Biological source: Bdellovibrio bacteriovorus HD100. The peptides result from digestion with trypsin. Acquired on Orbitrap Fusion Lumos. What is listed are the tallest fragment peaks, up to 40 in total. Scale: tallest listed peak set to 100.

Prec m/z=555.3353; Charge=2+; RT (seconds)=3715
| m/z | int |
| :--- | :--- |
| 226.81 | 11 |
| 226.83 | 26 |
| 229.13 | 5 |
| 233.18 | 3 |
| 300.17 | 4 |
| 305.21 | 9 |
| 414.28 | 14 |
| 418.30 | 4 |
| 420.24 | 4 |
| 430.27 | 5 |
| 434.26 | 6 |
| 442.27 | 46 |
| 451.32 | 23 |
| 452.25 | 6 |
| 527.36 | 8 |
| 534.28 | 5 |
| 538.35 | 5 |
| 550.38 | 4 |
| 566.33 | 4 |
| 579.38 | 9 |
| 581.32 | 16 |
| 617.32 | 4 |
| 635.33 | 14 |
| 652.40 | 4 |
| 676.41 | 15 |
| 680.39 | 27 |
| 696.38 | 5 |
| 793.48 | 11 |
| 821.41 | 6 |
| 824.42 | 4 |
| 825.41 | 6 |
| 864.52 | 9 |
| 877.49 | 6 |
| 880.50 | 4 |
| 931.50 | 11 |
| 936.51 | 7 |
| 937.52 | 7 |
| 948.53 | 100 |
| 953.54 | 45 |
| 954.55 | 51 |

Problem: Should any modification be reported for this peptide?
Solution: Yes. Modification list: a TMTpro tag on the N-terminus.

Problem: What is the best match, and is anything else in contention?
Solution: {"[TMTpro]-EFVLAAR": "95%"}

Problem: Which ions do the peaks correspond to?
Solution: 229.13 = y2-NH3; 300.17 = y3-NH3; 305.21 = intact tag; 430.27 = y4; 434.26 = b1; 581.32 = b2; 652.40 = a3; 676.41 = y6; 680.39 = b3; 793.48 = b4; 864.52 = b5

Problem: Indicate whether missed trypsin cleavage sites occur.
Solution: No missed sites.

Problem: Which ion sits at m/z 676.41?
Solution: The ion y6 accounts for m/z 676.41: the last 6 residues (FVLAAR), charge 1+.